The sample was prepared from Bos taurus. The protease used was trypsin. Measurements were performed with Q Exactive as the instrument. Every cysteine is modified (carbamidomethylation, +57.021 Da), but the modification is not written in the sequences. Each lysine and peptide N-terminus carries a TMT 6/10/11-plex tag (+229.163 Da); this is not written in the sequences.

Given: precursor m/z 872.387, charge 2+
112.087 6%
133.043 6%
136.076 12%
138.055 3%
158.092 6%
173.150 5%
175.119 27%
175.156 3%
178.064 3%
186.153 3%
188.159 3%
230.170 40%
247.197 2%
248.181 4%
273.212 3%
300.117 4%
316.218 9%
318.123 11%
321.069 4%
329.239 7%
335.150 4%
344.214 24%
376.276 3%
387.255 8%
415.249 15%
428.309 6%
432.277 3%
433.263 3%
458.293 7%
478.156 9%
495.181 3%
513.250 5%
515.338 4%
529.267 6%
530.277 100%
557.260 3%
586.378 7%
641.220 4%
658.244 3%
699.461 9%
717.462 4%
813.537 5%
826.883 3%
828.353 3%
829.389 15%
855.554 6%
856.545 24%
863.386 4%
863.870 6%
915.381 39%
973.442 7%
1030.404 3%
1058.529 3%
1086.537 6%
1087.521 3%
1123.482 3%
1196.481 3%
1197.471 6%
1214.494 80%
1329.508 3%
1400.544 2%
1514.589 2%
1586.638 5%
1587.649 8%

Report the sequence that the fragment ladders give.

The 2+ precursor ion, m/z 872.387, has neutral mass 1742.759 Da.

From a start of water plus a proton (19.018), the y ions read from the C-terminal end:
y1 175.119: +156.101 = R
y2 335.150: +160.031 = C(+57.02)
y3 495.181: +160.031 = C(+57.02)
y4 658.244: +163.063 = Y
y6 828.353: +170.109 = a gap, perhaps A + V, or G + L/I
y7 915.381: +87.028 = S
y8 1030.404: +115.023 = D
y10 1214.494: +184.090 = a gap, perhaps P + S
y11 1329.508: +115.014 = D
y12 1400.544: +71.036 = A
From: last y ion; to: whole peptide (MH+); difference: 343.22 = N with the terminal +229.16

b series, read from the N-terminus, beginning at a proton (1.007):
b1 344.214: +343.207 = N with the terminal +229.16
b2 415.249: +71.035 = A
b3 530.277: +115.028 = D
b ion 829.389: +299.112 = a gap of unknown composition
b ion 973.442: +144.053 = a gap, perhaps G + S
b ion 1086.537: +113.095 = L/I

Given the precursor mass, the b ion at 973.442 and the y ion at 828.353 break bonds that are 57.02 apart: G

Sequence with mass gaps: NAD[gap 184.090]DSGLYCCR. I and L are not distinguished.

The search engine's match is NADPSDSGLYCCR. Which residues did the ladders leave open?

184.090 = PS (calculated 184.085)
Whole peptide: calculated 1742.756 Da, measured 1742.759.

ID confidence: almost certain
Fragment assignments: R-NH3 immonium = 112.09, C(cam) immonium = 133.04, Y immonium = 136.08, y1-NH3 = 158.09, y1 = 175.12, intact tag = 230.17, internal DPS = 300.12, a1 = 316.22, y2-NH3 = 318.12, internal CC = 321.07, y2 = 335.15, b1 = 344.21, a2 = 387.26, b2 = 415.25, y3-NH3 = 478.16, y3 = 495.18, b3-NH3 = 513.25, b3 = 530.28, internal PSDSGL = 557.26, y4-NH3 = 641.22, y4 = 658.24, y6 = 828.35, b6 = 829.39, p-H2O++ = 863.39, p-NH3++ = 863.87, y7 = 915.38, b8 = 973.44, y8 = 1030.40, a9 = 1058.53, b9 = 1086.54, y10-H2O = 1196.48, y10-NH3 = 1197.47, y10 = 1214.49, y11 = 1329.51, y12 = 1400.54